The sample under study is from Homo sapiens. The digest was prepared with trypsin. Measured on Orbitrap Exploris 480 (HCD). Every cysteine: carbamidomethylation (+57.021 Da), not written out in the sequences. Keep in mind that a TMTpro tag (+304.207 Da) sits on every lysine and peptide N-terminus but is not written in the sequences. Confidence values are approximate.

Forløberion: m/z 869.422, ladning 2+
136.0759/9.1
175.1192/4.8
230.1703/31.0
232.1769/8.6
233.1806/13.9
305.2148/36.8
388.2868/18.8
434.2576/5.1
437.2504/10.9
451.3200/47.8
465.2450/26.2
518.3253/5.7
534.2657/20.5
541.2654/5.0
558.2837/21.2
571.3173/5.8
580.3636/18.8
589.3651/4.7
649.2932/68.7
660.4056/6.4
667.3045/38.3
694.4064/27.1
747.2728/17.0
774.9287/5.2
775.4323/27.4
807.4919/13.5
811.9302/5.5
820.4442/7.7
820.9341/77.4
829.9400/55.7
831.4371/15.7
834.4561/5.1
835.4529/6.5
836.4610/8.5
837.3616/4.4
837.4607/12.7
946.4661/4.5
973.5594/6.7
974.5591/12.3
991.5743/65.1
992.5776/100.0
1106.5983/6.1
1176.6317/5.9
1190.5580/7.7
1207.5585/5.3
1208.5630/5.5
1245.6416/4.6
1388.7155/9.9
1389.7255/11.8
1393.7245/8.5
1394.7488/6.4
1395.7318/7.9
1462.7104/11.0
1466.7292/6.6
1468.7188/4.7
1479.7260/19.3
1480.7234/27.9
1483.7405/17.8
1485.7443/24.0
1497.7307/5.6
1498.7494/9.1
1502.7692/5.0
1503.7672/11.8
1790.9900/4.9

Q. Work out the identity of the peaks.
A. 451.3200: y1 +K, 580.3636: y2 +E, 694.4064: y3 +N, 807.4919: y4 +L, 991.5743: y6 +PS, 1106.5983: y7 +D, 465.2450: b1 +C, 747.2728: b3 +S[Phospho]D, 973.5594: y6-H2O, 534.2657: b2-H3PO4, 649.2932: b3-H3PO4, 946.4661: b6-H3PO4, 437.2504: a1, 541.2654: int. PSLNE, 305.2148: tag ion

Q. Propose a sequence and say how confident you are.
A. {"CS[Phospho]DPSLNEK": "high, 99%"}

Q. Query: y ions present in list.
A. y1, y2, y3, y4, y6 and y7.

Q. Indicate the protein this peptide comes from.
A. Phosphatidylinositol-3,5-bisphosphate 3-phosphatase MTMR3 (MTMR3, Q13615), residues 632 to 640.